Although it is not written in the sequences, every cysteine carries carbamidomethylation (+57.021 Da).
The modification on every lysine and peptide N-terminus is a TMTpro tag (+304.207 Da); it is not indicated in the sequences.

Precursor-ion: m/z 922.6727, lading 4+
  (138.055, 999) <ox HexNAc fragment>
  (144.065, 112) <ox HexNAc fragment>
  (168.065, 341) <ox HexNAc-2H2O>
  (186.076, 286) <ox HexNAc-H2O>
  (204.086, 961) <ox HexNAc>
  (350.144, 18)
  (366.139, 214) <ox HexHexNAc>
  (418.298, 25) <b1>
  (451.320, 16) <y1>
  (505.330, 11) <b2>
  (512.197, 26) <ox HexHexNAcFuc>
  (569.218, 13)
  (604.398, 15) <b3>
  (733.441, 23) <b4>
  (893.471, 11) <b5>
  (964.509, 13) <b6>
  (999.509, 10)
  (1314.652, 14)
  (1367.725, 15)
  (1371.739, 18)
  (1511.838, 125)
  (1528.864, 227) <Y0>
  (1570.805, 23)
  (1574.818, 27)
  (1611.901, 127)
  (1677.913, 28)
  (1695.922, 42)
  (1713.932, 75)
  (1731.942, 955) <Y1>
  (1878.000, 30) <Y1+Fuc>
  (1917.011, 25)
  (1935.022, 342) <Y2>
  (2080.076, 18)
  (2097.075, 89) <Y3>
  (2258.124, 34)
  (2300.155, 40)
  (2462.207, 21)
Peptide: LSVECANK carrying about 2159 Da of N-glycan of unsettled composition (prob. 90%)

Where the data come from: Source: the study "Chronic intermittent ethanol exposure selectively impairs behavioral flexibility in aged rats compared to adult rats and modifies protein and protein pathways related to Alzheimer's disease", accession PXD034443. Sample from Rattus norvegicus. Experimental condition: material: hippocampus; time: aged (70 weeks old at start); tmt mix: ethanol gavage and water gavage rats; fraction: 3. Digestion protease: trypsin. The instrument in this experiment was Q Exactive HF.